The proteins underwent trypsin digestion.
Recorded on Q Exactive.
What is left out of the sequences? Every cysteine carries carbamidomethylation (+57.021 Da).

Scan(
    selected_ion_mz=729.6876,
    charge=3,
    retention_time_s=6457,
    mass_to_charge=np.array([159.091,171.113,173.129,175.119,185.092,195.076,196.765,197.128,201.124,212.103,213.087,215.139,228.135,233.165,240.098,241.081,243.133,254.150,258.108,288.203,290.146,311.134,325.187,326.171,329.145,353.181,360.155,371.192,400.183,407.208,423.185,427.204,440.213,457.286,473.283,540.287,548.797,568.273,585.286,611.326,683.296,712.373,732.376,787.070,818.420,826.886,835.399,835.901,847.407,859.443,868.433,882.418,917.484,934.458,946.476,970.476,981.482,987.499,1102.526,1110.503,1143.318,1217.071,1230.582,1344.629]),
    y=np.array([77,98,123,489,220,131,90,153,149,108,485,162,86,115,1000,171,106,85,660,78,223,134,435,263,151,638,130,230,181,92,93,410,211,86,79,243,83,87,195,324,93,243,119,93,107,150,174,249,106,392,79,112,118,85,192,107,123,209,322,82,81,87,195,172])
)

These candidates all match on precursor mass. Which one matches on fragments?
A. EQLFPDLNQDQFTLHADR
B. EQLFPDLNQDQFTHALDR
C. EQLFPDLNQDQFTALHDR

The answer is C, EQLFPDLNQDQFTALHDR.

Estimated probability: 99%
Ion assignments: 175.12 = y1 +R; 290.15 = y2 +D; 427.20 = y3 +H; 540.29 = y4 +L; 611.33 = y5 +A; 712.37 = y6 +T; 859.44 = y7 +F; 987.50 = y8 +Q; 1102.53 = y9 +D; 1230.58 = y10 +Q; 1344.63 = y11 +N; 835.40 = y14²⁺ +PDL; 258.11 = b2 +EQ; 371.19 = b3 +L; 970.48 = y8-NH3; 826.89 = y14-NH3²⁺; 240.10 = b2-H2O; 241.08 = b2-NH3; 353.18 = b3-H2O; 185.09 = internal-PD-CO; 213.09 = internal-PD; 228.14 = internal-LN; 326.17 = internal-PDL; 360.16 = internal-FPD; 440.21 = internal-PDLN; 568.27 = internal-PDLNQ; 683.30 = internal-PDLNQD; 835.90 = y14²⁺ 13C